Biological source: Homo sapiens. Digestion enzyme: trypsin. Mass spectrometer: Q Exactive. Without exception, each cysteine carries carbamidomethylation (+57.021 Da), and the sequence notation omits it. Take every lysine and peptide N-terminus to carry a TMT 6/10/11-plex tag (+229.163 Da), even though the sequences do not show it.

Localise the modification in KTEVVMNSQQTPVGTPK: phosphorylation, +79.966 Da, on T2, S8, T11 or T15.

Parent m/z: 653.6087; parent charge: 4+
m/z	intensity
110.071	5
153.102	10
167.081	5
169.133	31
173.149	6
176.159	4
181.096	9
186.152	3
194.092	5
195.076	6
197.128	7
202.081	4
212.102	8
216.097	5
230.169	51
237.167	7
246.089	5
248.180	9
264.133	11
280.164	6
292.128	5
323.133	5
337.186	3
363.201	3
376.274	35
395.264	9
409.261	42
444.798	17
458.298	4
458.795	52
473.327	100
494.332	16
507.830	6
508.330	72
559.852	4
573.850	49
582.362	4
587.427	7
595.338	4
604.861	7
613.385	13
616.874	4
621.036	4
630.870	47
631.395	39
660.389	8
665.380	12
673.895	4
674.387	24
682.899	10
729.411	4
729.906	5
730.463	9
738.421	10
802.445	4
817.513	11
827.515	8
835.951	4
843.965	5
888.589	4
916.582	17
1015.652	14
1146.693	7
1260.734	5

There is a fit between b8++ at 674.387, b9++ at 738.421 and b10++ at 802.445 and T11, and none between b8++ at 674.387, b9++ at 738.421 and b10++ at 802.445 and S8. There is a fit between y4 at 631.395, y5 at 730.463 and y6 at 827.515 and T11, and none between y4 at 631.395, y5 at 730.463 and y6 at 827.515 and T15. The assignment to T11 agrees with b4++ at 458.795, b5++ at 508.330 and b6++ at 573.850, while the assignment to T2 does not. The site is T11, that is, KTEVVMNSQQT(ph)PVGTPK.

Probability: 0.90
Lower-ranked matches: KTEVVMNS(ph)QQTPVGTPK - 0.05
Fragment ions (first sequence):
169.133: internal PV-CO
197.128: internal PV
202.081: internal NS
216.097: internal SQ
230.169: whole tag
237.167: y2++
246.089: internal MN
376.274: y1
409.261: b3++
458.795: b4++
473.327: y2
508.330: b5++
573.850: b6++
587.427: b1
613.385: y4-H2O
630.870: b7++
631.395: y4
665.380: b8-H2O++
674.387: b8++
729.411: b9-H2O++
729.906: b9-NH3++
730.463: y5
738.421: b9++
802.445: b10++
817.513: b3
827.515: y6
843.965: b11-H3PO4++
888.589: a4
916.582: b4
1015.652: b5
1146.693: b6
1260.734: b7